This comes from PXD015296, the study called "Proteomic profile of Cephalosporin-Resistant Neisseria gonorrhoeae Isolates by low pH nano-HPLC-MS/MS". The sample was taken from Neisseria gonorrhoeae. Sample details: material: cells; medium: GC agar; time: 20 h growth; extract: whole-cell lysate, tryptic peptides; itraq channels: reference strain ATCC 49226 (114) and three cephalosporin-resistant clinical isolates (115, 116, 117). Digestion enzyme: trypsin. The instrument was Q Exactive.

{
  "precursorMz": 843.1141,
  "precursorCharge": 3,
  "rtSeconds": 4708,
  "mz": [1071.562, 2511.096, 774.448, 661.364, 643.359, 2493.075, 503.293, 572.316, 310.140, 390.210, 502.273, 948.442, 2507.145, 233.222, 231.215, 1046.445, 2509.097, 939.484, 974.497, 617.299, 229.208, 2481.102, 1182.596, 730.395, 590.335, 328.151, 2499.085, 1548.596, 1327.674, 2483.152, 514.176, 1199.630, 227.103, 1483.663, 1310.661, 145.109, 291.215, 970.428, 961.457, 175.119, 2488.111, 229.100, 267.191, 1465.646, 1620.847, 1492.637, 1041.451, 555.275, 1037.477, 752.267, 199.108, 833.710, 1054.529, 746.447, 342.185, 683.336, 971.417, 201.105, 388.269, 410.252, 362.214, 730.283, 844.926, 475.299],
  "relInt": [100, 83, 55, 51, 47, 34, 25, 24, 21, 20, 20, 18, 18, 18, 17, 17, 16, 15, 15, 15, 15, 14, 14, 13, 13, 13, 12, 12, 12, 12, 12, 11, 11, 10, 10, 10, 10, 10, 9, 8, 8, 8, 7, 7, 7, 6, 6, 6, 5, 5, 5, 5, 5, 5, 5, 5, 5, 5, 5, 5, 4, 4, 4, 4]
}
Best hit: (itraq4)-SSALSAIPETVQQPMLIDNNVR (confident)
PTMs: an iTRAQ 4-plex tag on the N-terminus; Formula: C105[13C]3H183N30[15N]O36S; Precursor error: -1.1 ppm; Bonds covered: 11 of 21; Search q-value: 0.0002; Observed mass: 2526.320 Da; Order not shown by the fragments: S1-A3, S5-A6, P8-V11, M15-I17, N19-V21
Assignments: 175.119 (y1) | 502.273 (y4) | 617.299 (y5) | 974.497 (y8) | 1071.562 (y9) | 1199.630 (y10) | 1327.674 (y11) | 390.210 (b3) | 503.293 (b4) | 661.364 (b6) | 774.448 (b7) | 1054.529 (y9-NH3) | 1182.596 (y10-NH3) | 1310.661 (y11-NH3) | 572.316 (b5-H2O) | 643.359 (b6-H2O) | 362.214 (a3) | 475.299 (a4) | 199.108 (internal-PE-CO) | 201.105 (internal-PM-CO) | 227.103 (internal-PE) | 229.100 (internal-PM) | 310.140 (internal-PET-H2O) | 328.151 (internal-PET) | 342.185 (internal-PML) | 555.275 (internal-PETVQ) | 683.336 (internal-PETVQQ) | 145.109 (whole tag)